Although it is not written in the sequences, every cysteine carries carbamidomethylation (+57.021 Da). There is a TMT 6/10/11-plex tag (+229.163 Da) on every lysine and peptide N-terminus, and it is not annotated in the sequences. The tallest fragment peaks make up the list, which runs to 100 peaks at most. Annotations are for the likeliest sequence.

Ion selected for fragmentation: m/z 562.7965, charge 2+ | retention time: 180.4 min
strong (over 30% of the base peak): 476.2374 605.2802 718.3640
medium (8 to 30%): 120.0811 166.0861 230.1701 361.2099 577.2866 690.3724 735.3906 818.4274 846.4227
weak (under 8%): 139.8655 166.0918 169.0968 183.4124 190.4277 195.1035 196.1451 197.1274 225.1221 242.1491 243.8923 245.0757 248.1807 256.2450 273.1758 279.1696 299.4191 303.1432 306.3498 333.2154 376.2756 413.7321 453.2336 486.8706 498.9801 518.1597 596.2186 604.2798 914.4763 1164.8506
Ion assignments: y1 +F 166.0861; y2 +L 279.1696; b1 +M 361.2099; b2 +D 476.2374; b3 +E 605.2802; b4 +L 718.3640; b5 +Q 846.4227; a1 333.2154; a3 577.2866; a4 690.3724; a5 818.4274; internal-LQ 242.1491; internal-DE 245.0757; immonium F 120.0811; whole tag 230.1701
Ranked matches:
#1 MDELQLF - near certain, 99%
Mods: only the fixed ones
Molecular formula: C48[13C]4H82N9[15N]O15S
Calculated mass: 1123.5786 Da
Mass error: -0.2 ppm
Cleavages seen: 6 of 6
Protein match: Transitional endoplasmic reticulum ATPase (VCP, P55072)
Species: Homo sapiens
Precursor neutral mass: 1123.578 Da

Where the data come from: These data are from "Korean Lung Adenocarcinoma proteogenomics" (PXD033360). Source organism: Homo sapiens. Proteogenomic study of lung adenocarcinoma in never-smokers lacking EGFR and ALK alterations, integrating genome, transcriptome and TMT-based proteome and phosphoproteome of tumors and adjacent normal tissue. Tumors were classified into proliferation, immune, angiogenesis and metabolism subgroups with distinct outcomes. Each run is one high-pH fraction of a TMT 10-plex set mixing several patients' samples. Cleaved with trypsin. Fragment spectra were generated by HCD and measured on Q Exactive.